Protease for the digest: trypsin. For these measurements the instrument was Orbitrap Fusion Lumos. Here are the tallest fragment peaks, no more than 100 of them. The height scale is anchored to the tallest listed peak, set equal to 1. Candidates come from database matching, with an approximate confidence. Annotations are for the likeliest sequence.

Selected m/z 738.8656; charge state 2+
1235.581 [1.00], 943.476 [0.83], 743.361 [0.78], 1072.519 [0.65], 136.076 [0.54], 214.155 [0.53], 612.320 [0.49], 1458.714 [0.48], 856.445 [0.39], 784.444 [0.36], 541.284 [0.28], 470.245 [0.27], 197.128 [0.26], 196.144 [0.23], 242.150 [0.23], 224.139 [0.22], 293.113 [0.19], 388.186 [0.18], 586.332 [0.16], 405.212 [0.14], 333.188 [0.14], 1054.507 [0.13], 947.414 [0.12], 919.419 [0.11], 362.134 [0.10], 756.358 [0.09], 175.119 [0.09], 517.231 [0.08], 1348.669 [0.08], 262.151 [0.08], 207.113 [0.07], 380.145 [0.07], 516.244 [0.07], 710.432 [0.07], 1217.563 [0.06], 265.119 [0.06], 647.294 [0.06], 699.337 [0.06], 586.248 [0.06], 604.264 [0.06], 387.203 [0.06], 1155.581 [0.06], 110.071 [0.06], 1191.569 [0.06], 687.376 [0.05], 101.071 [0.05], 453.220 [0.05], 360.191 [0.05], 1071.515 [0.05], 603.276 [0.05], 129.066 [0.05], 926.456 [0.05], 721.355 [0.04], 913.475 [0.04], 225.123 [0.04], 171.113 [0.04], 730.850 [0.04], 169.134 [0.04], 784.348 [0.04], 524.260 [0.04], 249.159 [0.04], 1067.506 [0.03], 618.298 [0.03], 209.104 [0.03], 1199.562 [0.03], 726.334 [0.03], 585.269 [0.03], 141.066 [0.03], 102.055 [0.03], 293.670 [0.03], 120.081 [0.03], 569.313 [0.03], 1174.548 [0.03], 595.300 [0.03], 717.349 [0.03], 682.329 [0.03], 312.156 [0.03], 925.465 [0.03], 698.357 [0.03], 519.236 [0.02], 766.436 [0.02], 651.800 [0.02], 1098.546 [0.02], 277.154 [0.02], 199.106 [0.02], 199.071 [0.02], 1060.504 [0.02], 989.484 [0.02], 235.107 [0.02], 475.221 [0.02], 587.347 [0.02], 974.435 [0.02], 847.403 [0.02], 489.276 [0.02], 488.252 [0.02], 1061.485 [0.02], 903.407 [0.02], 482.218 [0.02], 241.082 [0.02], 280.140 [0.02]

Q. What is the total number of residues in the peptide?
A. It has 13 residues.

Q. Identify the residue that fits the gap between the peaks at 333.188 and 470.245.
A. The peaks are 137.057 apart, matching histidine (H) with residue mass 137.059.

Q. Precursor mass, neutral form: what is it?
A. The m/z less the proton mass (1.00728), all multiplied by 2, is 1475.717 Da.

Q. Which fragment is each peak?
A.
| m/z | ion |
|---|---|
| 101.071 | a1 |
| 102.055 | immonium E |
| 110.071 | immonium H |
| 136.076 | immonium Y |
| 175.119 | y1 |
| 209.104 | internal AH |
| 214.155 | a2 |
| 224.139 | b2-H2O |
| 225.123 | b2-NH3 |
| 242.150 | b2 |
| 249.159 | internal LY-CO |
| 262.151 | y2 |
| 265.119 | internal YE-CO |
| 277.154 | internal LY |
| 280.140 | internal AAH |
| 293.113 | internal YE |
| 333.188 | y3 |
| 362.134 | internal YES-H2O |
| 380.145 | internal YES |
| 387.203 | b3-H2O |
| 388.186 | b3-NH3 |
| 405.212 | b3 |
| 453.220 | y4-NH3 |
| 470.245 | y4 |
| 516.244 | b4-H2O |
| 517.231 | b4-NH3 |
| 524.260 | y5-NH3 |
| 541.284 | y5 |
| 595.300 | y6-NH3 |
| 603.276 | b5-H2O |
| 604.264 | b5-NH3 |
| 612.320 | y6 |
| 618.298 | y11^2 |
| 717.349 | b6-NH3 |
| 726.334 | y7-NH3 |
| 743.361 | y7 |
| 847.403 | b7-H2O |
| 856.445 | y8 |
| 919.419 | b8-NH3 |
| 925.465 | y9-H2O |
| 926.456 | y9-NH3 |
| 943.476 | y9 |
| 1054.507 | y10-H2O |
| 1072.519 | y10 |
| 1217.563 | y11-H2O |
| 1235.581 | y11 |
| 1348.669 | y12 |

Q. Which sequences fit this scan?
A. QLYESLMAAHASR, 0.99

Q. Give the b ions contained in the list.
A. b2 and b3.

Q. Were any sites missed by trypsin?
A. Missed cleavages: none.

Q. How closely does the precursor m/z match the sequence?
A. That is an error of -1.7 ppm, since the calculated m/z is 738.8668.

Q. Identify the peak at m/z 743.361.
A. The signal at m/z 743.361 is annotated y7: the last 7 residues (MAAHASR), charge 1+.